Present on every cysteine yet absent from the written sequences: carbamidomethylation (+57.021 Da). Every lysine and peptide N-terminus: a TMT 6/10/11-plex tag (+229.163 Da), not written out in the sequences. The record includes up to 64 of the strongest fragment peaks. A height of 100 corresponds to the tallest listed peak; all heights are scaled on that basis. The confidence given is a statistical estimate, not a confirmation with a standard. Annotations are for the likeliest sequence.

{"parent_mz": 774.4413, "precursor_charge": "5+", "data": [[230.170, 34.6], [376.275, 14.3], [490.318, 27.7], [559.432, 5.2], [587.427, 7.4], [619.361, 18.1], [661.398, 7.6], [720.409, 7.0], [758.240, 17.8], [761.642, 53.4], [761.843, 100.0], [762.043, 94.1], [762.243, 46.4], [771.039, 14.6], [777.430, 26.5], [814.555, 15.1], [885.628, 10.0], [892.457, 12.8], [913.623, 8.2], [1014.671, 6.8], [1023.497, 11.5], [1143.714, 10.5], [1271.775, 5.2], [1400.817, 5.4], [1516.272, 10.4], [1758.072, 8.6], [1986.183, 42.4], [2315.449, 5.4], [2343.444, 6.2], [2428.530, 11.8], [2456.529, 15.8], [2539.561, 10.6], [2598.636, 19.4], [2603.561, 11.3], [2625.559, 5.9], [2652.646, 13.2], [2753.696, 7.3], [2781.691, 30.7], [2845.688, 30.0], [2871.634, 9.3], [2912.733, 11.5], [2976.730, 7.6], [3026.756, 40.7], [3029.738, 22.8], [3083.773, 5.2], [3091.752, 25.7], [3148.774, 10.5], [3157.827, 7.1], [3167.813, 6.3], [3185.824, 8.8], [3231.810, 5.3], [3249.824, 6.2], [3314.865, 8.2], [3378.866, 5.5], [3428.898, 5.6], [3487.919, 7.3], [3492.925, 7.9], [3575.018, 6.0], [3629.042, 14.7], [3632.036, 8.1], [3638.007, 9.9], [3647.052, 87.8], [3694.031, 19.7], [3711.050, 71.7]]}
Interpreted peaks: 230.170 is whole tag, 376.275 is y1, 490.318 is y2, 559.432 is a1, 587.427 is b1, 619.361 is y3, 720.409 is y4, 761.642 is precursor-CH4SO^5, 761.843 is precursor-CH4SO^5 13C, 762.043 is precursor-CH4SO^5 13C2, 762.243 is precursor-CH4SO^5 13C3, 771.039 is precursor-NH3^5, 777.430 is y5, 814.555 is b3, 885.628 is a4, 892.457 is y6, 913.623 is b4, 1014.671 is b5, 1023.497 is y7, 1143.714 is b6, 1271.775 is b7, 1400.817 is b8, 1758.072 is b9, 1986.183 is b11, 2315.449 is a12, 2343.444 is b12, 2428.530 is a13, 2456.529 is b13, 2539.561 is b14-CH4SO, 2603.561 is b14, 2652.646 is b15-CH4SO, 2781.691 is b16-CH4SO, 2845.688 is b16, 2912.733 is b17-CH4SO, 2976.730 is b17, 3091.752 is b18, 3148.774 is b19, 3185.824 is b20-CH4SO, 3231.810 is b20-H2O, 3249.824 is b20, 3314.865 is b21-CH4SO, 3378.866 is b21, 3428.898 is b22-CH4SO, 3492.925 is b22
Suggested sequence: KLNVTEQEKIDKLM(+15.99)IEMDGTENK
Estimated confidence: 0.98
Competing matches: none
Formula: C154[13C]20H296N35[15N]5O52S2 | Calculated mass: 3867.1711 Da | Precursor error: -0.3 ppm | Bonds covered: 19 of 22 | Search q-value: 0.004 | Protein match: Alpha-enolase (ENO1, P06733) | Protein positions: 81-103 | Measured neutral mass: 3867.170 Da | Order taken from the database: L2-N3, I10-D11, I15-E16

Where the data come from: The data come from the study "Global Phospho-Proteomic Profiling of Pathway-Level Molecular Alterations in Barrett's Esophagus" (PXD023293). Material from Homo sapiens was analysed. Sample conditions: material: esophageal biopsy; multiplexed: Barrett's esophagus, paired adjacent normal and non-Barrett's control biopsies. The protease here was trypsin. Data were collected on Q Exactive HF-X. Where isotope peaks gave a fragment's charge, it was converted to its singly charged m/z.